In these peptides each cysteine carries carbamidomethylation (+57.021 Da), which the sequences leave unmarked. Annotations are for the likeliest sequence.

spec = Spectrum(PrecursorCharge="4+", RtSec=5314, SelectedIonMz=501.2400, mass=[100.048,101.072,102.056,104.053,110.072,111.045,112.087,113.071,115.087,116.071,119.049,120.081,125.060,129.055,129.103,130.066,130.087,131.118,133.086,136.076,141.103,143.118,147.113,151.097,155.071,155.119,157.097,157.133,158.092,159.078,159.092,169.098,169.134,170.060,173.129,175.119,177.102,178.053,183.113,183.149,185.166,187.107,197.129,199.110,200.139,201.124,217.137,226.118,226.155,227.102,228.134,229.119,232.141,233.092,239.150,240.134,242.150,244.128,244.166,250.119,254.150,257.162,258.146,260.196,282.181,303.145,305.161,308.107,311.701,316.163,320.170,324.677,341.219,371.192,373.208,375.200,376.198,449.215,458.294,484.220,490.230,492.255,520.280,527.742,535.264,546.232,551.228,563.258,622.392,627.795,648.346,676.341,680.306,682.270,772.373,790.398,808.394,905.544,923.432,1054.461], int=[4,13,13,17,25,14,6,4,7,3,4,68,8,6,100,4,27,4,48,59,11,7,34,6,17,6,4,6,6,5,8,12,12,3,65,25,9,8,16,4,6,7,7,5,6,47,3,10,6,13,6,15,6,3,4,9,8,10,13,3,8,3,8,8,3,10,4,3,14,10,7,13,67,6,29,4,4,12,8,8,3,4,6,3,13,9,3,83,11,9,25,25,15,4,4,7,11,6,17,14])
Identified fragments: {"147.113": "y1", "373.208": "y3", "187.107": "y3++", "520.280": "y4", "680.306": "y5", "808.394": "y6", "923.432": "y7", "1054.461": "y8", "527.742": "y8++", "627.795": "y10++", "320.170": "b2", "449.215": "b3", "563.258": "b4", "676.341": "b5", "129.103": "y1-H2O", "130.087": "y1-NH3", "258.146": "y2-H2O", "130.066": "y2-NH3++", "790.398": "y6-H2O", "303.145": "b2-NH3", "546.232": "b4-NH3", "535.264": "a4", "648.346": "a5", "551.228": "int(DKCF)", "102.056": "immonium E", "104.053": "immonium M", "112.087": "immonium R-NH3", "120.081": "immonium F", "136.076": "immonium Y"}
Proposed peptide: YRENIASLMDKCFPEK with an M+1 precursor
Match probability: 0.90
Mods: only the fixed ones | Elemental formula: C87H137N23O27S2 | Backbone bonds with an ion: 12 of 15 | Source protein: Serine/threonine-protein kinase VRK1 (VRK1, Q99986) | Location: 278-293 | Measured neutral mass: 2000.931 Da (M+1 peak)

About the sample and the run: Material from Homo sapiens was analysed. Conditions of this sample: material: peripheral blood mononuclear cells; treatment: inflammatory stimulation plus dexamethasone; extract: nuclear proteins; method: Q Exactive LC-MS/MS. Proteolysis was carried out with trypsin. Peptide fragmentation: HCD.